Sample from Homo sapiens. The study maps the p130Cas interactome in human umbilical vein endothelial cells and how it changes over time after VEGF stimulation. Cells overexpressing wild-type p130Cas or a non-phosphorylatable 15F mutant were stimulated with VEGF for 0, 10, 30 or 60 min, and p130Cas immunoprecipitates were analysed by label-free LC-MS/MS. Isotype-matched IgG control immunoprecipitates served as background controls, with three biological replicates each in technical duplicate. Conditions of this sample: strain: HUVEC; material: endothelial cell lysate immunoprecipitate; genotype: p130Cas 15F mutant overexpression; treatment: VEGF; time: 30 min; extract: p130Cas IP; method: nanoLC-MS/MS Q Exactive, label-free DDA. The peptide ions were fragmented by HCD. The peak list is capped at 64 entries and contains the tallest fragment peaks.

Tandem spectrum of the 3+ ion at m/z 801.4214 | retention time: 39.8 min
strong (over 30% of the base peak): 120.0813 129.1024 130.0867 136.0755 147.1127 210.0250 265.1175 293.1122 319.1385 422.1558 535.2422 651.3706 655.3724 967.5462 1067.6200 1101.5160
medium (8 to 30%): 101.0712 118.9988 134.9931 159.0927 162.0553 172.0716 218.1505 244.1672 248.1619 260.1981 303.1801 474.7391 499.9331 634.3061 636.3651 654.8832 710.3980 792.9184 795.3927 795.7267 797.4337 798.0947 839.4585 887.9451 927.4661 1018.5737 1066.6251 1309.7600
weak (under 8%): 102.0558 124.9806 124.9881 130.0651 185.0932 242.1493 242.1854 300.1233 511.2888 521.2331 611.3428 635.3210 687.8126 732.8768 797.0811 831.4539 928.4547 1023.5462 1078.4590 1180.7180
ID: [+42.0106]-PYSQKRYEEIVKEVSTYIK
Est. probability: 0.90
Alternatives: n/a
Modified residues: acetylation on the N-terminus
Formula: C110H172N26O34
Calculated monoisotopic mass: 2401.2529 Da
Error: -4.4 ppm
Cleavages seen: 8 of 18
Peaks accounted for: 147.1127 = y1; 260.1981 = y2; 611.3428 = y5; 710.3980 = y6; 839.4585 = y7; 967.5462 = y8; 1066.6251 = y9; 654.8832 = y11++; 129.1024 = y1-H2O; 130.0867 = y1-NH3; 242.1854 = y2-H2O; 474.7391 = b7-NH3++; 887.9451 = b14-NH3++; 422.1558 = int(YEE); 535.2422 = int(YEEI); 101.0712 = immonium Q; 102.0558 = immonium E; 136.0755 = immonium Y; 1067.6200 = y9 M+1